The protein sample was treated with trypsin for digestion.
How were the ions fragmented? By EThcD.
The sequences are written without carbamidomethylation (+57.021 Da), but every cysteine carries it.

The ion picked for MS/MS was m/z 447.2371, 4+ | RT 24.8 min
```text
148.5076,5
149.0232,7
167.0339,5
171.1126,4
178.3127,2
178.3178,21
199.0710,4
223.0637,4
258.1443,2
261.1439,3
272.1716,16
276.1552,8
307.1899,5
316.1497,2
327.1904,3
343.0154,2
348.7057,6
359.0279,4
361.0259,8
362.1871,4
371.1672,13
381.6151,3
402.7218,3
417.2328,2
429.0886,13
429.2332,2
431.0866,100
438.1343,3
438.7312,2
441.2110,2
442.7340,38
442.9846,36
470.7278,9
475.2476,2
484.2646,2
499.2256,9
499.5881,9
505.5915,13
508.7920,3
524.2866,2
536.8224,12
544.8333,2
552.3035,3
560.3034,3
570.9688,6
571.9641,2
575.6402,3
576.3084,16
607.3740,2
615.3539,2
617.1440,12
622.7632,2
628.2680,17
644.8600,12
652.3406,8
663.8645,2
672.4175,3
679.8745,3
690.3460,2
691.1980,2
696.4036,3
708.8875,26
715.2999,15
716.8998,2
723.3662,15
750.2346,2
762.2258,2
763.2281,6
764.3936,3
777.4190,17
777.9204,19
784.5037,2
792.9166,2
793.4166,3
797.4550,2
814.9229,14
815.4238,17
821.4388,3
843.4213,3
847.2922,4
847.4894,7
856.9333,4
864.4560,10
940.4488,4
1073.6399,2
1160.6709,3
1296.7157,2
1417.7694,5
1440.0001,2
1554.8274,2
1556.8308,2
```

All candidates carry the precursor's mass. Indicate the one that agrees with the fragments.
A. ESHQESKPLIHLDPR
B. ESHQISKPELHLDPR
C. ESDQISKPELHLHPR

Answer: A

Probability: 99%
Ions assigned:
m/z 442.73: prec-H2O++++
m/z 442.98: prec-NH3++++
m/z 708.89: c12++
m/z 777.92: z13++ 13C
m/z 815.42: c14++ 13C
m/z 777.42: z13++
m/z 628.27: c5
m/z 272.17: y2
m/z 715.30: c6
m/z 814.92: c14++
m/z 371.17: c3
m/z 505.59: b13+++
m/z 536.82: z9++
m/z 644.86: z11++
m/z 499.23: c4
m/z 470.73: c8++
m/z 652.34: c11++
m/z 847.49: z7
m/z 199.07: b2-H2O
m/z 940.45: c8
m/z 1160.67: z10+H
m/z 716.90: y12++
m/z 1073.64: z9+H
m/z 544.83: y9++
m/z 484.26: z4